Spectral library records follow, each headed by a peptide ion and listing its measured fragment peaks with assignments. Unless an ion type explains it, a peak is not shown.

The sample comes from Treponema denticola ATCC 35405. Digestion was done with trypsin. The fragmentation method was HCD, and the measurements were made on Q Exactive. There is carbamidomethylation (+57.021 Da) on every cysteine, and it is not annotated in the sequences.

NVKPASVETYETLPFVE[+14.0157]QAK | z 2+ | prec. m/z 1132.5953
[129.102, 1.00] = y1-H2O
[136.076, 0.06] = imm Y
[141.102, 0.07] = PA-CO internal
[147.113, 0.06] = y1
[169.098, 0.12] = PA internal
[186.124, 0.49] = a2
[187.108, 0.03] = SV internal
[214.119, 0.14] = b2
[217.134, 0.06] = PF-CO internal
[218.150, 0.07] = y2
[228.171, 0.04] = VK internal
[238.119, 0.04] = PAS-H2O internal
[245.129, 0.12] = PF internal
[256.129, 0.09] = PAS internal
[272.125, 0.03] = E[+14.0157]Q internal
[297.190, 0.03] = KPA internal
[325.188, 0.04] = b3-NH3
[328.199, 0.06] = y3-H2O
[329.182, 0.08] = y3-NH3
[344.198, 0.11] = PFV internal
[346.209, 0.07] = y3
[355.198, 0.07] = PASV internal
[394.162, 0.03] = ETY internal
[471.258, 0.06] = y4-H2O
[484.241, 0.08] = PASVE internal
[487.255, 0.06] = PFVE[+14.0157] internal
[489.269, 0.15] = y4
[585.290, 0.04] = PASVET internal
[588.335, 0.10] = y5
[615.317, 0.08] = PFVE[+14.0157]Q internal
[686.351, 0.05] = PFVE[+14.0157]QA internal
[832.458, 0.53] = y7
[945.541, 0.07] = y8
[1026.042, 0.03] = y18 2+
[1046.590, 0.07] = y9
[1175.623, 0.06] = y10
[1338.703, 0.04] = y11
[1432.736, 0.05] = b13
[1439.739, 0.04] = y12
[1568.792, 0.05] = y13
[1922.983, 0.13] = y17
Match confidence: probable, 90%

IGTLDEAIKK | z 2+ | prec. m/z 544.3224
[129.102, 1.00] = y1-H2O
[130.086, 0.29] = y1-NH3
[143.118, 0.10] = a2
[147.113, 0.37] = y1
[171.113, 0.24] = b2
[254.150, 0.13] = b3-H2O
[257.198, 0.07] = y2-H2O
[272.164, 0.11] = b3
[275.208, 0.26] = y2
[316.114, 0.26] = DEA internal
[330.166, 0.04] = TLD internal
[358.161, 0.03] = LDE internal
[388.293, 0.09] = y3
[429.199, 0.13] = LDEA internal
[459.331, 0.08] = y4
[478.776, 0.08] = y9-H2O 2+
[588.374, 0.11] = y5
[682.341, 0.06] = b7-H2O
[700.354, 0.03] = b7
[703.399, 0.26] = y6
[816.484, 0.11] = y7
[917.536, 0.05] = y8
[956.544, 0.06] = y9-H2O
[974.552, 0.24] = y9
Match confidence: secure, 99%

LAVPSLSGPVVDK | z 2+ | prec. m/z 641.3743
[129.103, 0.66] = y1-H2O
[130.087, 0.21] = y1-NH3
[143.118, 0.06] = AV-CO internal
[147.113, 0.34] = y1
[155.082, 0.08] = GP internal
[157.098, 0.22] = PS-CO internal
[157.134, 0.46] = a2
[167.082, 0.17] = PS-H2O internal
[169.134, 0.37] = VP-CO internal
[171.113, 0.07] = AV internal
[173.129, 0.07] = SL-CO internal
[185.093, 0.27] = PS internal
[185.129, 1.00] = b2
[197.129, 0.21] = VP internal
[201.124, 0.09] = SL internal
[242.114, 0.15] = SGP internal
[254.150, 0.11] = GPV internal
[262.141, 0.17] = y2
[280.166, 0.18] = PSL-H2O internal
[298.177, 0.12] = PSL internal
[341.183, 0.18] = SGPV internal
[361.208, 0.21] = y3
[385.211, 0.06] = PSLS internal
[411.224, 0.07] = PVVD internal
[499.780, 0.14] = y10 2+
[549.317, 0.07] = y11 2+
[557.331, 0.20] = y5
[614.352, 0.26] = y6
[701.384, 0.38] = y7
[814.468, 0.21] = y8
[901.501, 0.35] = y9
[998.552, 0.40] = y10
Match confidence: secure, 99%